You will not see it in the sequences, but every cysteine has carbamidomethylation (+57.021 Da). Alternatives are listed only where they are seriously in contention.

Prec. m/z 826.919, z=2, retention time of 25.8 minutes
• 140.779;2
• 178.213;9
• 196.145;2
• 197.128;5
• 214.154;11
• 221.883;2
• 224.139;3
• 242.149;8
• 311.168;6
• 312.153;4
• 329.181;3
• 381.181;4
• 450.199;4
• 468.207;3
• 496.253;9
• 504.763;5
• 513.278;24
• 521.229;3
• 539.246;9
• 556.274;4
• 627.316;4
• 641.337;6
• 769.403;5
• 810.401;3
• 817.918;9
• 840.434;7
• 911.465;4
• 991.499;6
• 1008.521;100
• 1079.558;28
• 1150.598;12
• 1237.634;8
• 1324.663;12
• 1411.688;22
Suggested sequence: QLSSSAAPAAQQPPGSR
ID confidence: very strong, 99%
PTMs: none
Explained intensity: 87%
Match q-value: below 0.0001
Species: Homo sapiens
Neutral mass: 1651.823 Da
Annotated peaks:
y5 513.278
y6 +Q 641.337
y7 +Q 769.403
y8 +A 840.434
y9 +A 911.465
y10 +P 1008.521
y10^2 504.763
y11 +A 1079.558
y12 +A 1150.598
y14 +SS 1324.663
y15 +S 1411.688
b2 +QL 242.149
b3 +S 329.181
b13 1237.634
y5-17 496.253
y10-17 991.499
b2-18 224.139
b3-18 311.168
b3-17 312.153
b6-18 556.274
b7-18 627.316
a2 214.154
precursor-18^2 817.918

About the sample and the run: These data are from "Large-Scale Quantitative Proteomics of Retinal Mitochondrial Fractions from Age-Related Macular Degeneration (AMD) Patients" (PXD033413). The specimen is from Homo sapiens. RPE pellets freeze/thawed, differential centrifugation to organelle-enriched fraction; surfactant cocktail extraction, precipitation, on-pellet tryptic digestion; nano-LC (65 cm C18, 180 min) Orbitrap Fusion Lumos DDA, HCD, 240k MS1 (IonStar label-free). Recorded for this sample: material: retinal pigment epithelium, organelle-enriched fraction; clinical group: no AMD (Minnesota Grading System stage 1). Protease for the digest: trypsin. Note that the instrument was Orbitrap Fusion Lumos.